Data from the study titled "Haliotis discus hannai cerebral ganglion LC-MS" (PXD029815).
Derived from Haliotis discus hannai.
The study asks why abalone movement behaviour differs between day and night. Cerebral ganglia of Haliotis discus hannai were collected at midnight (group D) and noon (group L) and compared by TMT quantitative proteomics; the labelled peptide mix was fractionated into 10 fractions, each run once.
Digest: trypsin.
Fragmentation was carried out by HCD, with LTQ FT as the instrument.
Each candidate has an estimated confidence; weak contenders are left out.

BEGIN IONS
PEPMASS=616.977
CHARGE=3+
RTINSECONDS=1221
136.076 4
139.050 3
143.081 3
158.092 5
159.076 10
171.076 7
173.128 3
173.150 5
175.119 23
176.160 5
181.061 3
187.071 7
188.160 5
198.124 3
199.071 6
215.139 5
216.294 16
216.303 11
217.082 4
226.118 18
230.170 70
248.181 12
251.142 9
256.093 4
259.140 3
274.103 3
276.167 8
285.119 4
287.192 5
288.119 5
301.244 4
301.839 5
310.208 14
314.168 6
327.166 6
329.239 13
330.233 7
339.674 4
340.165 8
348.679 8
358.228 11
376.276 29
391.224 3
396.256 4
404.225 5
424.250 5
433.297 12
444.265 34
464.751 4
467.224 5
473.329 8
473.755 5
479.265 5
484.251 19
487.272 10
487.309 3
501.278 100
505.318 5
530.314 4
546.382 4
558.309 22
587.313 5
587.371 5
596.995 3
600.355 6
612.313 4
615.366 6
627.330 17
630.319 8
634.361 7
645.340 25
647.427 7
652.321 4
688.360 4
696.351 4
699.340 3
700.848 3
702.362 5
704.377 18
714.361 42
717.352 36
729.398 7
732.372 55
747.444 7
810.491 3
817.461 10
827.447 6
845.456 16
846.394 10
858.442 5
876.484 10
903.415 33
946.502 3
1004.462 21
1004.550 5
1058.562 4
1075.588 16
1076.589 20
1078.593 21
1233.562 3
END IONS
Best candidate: (tmt)-VDNSSLTGESEPQTR
Reliability: almost certain
Monoisotopic mass: 1847.9064 Da | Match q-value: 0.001 | Precursor neutral mass: 1847.909 Da | Order not shown by the fragments: none
Fragment matches: y1+ = 175.12 | y2+ = 276.17 | y3+ = 404.23 | y4+ = 501.28 | y4++ = 251.14 | y5+ = 630.32 | y6+ = 717.35 | y7+ = 846.39 | y8+ = 903.42 | y9+ = 1004.46 | b1+ = 329.24 | b2+ = 444.27 | b3+ = 558.31 | b4+ = 645.34 | b5+ = 732.37 | b6+ = 845.46 | b7+ = 946.50 | y1-NH3+ = 158.09 | y2-NH3+ = 259.14 | y4-NH3+ = 484.25 | y5-H2O+ = 612.31 | y6-H2O+ = 699.34 | b4-H2O+ = 627.33 | b5-H2O+ = 714.36 | b6-H2O+ = 827.45 | a1+ = 301.24 | a3+ = 530.31 | a5+ = 704.38 | a6+ = 817.46 | int. TG = 159.08 | int. GE = 187.07 | int. PQ-CO = 198.12 | int. ES-H2O = 199.07 | int. LT = 215.14 | int. ES = 217.08 | int. PQ = 226.12 | int. GES-H2O = 256.09 | int. GES = 274.10 | int. TGE = 288.12 | int. PQT = 327.17 | cleaved tag = 230.17